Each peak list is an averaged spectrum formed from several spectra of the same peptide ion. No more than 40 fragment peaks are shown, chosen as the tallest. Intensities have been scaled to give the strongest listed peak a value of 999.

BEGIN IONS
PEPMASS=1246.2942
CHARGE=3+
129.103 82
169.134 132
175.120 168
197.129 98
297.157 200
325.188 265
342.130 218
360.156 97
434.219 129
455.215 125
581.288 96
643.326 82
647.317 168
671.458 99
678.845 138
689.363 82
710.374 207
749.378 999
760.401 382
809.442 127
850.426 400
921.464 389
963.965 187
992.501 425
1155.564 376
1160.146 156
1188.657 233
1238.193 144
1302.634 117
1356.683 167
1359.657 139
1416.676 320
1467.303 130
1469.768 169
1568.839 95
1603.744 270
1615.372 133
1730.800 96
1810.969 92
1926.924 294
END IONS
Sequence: IFKNDAAPEDIAAIVIEPVQGEGGFYAATPAFMQR
Chance of being right: 99%
PTMs: none; Intensity explained: 75%
Interpreted peaks: 169.134 -> internal PV-CO, 175.120 -> y1, 197.129 -> internal PV, 325.188 -> internal PVQ, 342.130 -> internal PED, 434.219 -> y3, 455.215 -> internal PEDI, 581.288 -> y4, 643.326 -> b12++, 678.845 -> b13++, 689.363 -> b6, 749.378 -> y6, 760.401 -> b7, 850.426 -> y7, 921.464 -> y8, 963.965 -> y18++, 992.501 -> y9, 1155.564 -> y10, 1302.634 -> y11, 1356.683 -> b13, 1359.657 -> y12, 1416.676 -> y13, 1469.768 -> b14, 1568.839 -> b15, 1730.800 -> y16, 1810.969 -> b17, 1926.924 -> y18

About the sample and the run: Species: Escherichia coli. Fragmentation type: HCD.